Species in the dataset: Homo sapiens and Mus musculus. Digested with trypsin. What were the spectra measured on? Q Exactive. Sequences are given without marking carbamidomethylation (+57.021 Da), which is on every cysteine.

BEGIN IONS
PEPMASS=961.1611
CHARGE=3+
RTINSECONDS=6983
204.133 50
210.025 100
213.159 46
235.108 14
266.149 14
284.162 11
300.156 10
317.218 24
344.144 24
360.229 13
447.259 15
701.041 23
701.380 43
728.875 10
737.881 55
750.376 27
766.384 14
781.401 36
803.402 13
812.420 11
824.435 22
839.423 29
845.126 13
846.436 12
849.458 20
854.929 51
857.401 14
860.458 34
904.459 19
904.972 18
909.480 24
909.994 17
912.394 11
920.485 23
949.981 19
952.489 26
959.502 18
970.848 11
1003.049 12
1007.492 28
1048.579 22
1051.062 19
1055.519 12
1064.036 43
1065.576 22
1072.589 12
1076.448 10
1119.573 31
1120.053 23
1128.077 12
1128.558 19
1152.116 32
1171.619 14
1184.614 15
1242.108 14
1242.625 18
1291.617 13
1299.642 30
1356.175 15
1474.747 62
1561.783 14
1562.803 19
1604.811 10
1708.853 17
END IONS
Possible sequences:
  GILDDLQLDSTAHTAKQDTVELQNQK [90%]
PTMs: none; Formula: C121H201N35O46; Bond coverage: 12 of 25; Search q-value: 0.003; Protein: Centrosome-associated protein 350 (CEP350, Q5VT06); Taxon: Homo sapiens; Observed mass: 2880.461 Da; Order not shown by the fragments: G1-I2, S10-A12, H13-T14, A15-Q17, T19-K26
Marked peaks:
int. LDD 344.14
y12^2 701.38
b17^2 904.46
y17^2 949.98
y8 959.50
y18^2 1007.49
y19-NH3^2 1055.52
y19^2 1064.04
y20-NH3^2 1119.57
y20^2 1128.08
y21^2 1184.61
y22^2 1242.11
b12 1242.63
y23^2 1299.64
y24^2 1356.18
Probably co-isolated: IVFSPEEAKAVSSQMIGK, charge 2, m/z 961.01; its peaks: y2 204.13, b2 213.16, y3 317.22, b3 360.23, b4 447.26, y7 750.38, y9 920.49, y10 1048.58, y14 1474.75, y15 1561.78, y16 1708.85